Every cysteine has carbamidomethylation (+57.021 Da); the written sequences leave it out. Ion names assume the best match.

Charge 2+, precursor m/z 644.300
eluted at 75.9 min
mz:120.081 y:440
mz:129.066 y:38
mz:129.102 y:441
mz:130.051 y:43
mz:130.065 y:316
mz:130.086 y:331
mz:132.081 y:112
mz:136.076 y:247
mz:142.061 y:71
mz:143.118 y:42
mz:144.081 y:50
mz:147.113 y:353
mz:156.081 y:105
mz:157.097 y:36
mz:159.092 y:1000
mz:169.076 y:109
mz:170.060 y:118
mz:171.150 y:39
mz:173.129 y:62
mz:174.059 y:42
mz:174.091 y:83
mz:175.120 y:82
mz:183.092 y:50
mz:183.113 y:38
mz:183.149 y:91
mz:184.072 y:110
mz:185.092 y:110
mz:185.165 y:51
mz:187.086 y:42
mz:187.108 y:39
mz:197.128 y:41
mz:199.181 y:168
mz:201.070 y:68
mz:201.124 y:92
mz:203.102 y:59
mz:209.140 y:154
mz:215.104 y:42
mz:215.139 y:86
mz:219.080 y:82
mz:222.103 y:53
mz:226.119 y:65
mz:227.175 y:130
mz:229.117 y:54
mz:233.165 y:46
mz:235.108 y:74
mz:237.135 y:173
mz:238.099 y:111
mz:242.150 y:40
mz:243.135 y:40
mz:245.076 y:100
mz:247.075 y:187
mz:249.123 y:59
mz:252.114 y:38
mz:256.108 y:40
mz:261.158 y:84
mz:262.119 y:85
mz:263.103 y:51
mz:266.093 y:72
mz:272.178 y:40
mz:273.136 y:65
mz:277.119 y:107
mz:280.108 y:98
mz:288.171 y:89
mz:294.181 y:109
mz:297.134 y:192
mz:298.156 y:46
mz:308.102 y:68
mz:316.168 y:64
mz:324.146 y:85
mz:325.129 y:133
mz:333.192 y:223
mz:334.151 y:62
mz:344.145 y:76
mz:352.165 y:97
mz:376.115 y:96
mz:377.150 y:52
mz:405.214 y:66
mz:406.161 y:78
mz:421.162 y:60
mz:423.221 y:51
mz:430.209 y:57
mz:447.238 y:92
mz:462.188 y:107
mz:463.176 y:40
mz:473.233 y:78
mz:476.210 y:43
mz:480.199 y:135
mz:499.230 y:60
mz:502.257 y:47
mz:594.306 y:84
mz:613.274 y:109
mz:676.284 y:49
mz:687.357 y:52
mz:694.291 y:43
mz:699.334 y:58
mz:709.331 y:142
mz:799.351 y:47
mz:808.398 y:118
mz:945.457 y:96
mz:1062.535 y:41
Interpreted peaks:
147.113 → y1 +K
333.192 → y2 +W
447.238 → y3 +N
594.306 → y4 +F
709.331 → y5 +D
808.398 → y6 +V
945.457 → y7 +H
473.233 → y7^2
480.199 → b3 +(ac)-NWH
694.291 → b5 +VD
129.102 → y1-H2O
130.086 → y1-NH3
316.168 → y2-NH3
430.209 → y3-NH3
325.129 → b2-H2O
462.188 → b3-H2O
463.176 → b3-NH3
676.284 → b5-H2O
129.066 → a1
499.230 → internal HVDF
120.081 → immonium F
159.092 → immonium W
Candidate: (ac)-NWHVDFNWK [fair, 80%]; else other [speculative, 20%]
Precursor neutral mass: 1286.585 Da

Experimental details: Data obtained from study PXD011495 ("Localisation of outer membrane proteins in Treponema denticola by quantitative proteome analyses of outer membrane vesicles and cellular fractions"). Sample organism: Treponema denticola ATCC 35405. The protease here was trypsin. Acquisition details: instrument Q Exactive, fragmentation HCD.